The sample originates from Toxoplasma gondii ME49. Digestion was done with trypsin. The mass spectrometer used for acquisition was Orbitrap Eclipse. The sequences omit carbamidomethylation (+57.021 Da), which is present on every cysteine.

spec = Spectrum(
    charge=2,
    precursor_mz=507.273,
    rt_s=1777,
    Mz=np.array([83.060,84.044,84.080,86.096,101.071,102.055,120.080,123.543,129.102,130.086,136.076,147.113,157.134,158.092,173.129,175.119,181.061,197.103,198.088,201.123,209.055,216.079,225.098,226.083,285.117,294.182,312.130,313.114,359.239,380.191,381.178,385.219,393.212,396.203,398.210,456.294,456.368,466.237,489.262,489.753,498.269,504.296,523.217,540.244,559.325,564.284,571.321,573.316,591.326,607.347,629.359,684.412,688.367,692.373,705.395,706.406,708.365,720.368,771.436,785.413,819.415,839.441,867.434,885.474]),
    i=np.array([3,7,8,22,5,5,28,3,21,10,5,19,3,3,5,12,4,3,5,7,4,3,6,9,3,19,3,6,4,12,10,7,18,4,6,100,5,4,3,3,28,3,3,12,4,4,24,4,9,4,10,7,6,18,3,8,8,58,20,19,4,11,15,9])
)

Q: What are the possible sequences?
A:
#1 QNSIDPALR	almost certain

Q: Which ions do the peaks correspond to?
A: 84.044 = Imm-Q-NH3 | 86.096 = Imm-L/I | 101.071 = a1 | 158.092 = y1-NH3 | 173.129 = int. SI-CO | 175.119 = y1 | 201.123 = int. SI | 225.098 = b2-H2O | 226.083 = b2-NH3 | 312.130 = b3-H2O | 313.114 = b3-NH3 | 359.239 = y3 | 456.294 = y4 | 498.269 = precursor-H2O++ | 540.244 = b5-H2O | 571.321 = y5 | 684.412 = y6 | 771.436 = y7 | 839.441 = b8 | 885.474 = y8
Likely interfering peptide: RVTFSEFK, charge 2, m/z 507.27; its peaks: 147.113 = y1 | 294.182 = y2 | 504.296 = b4 | 591.326 = b5 | 720.368 = b6 | 867.434 = b7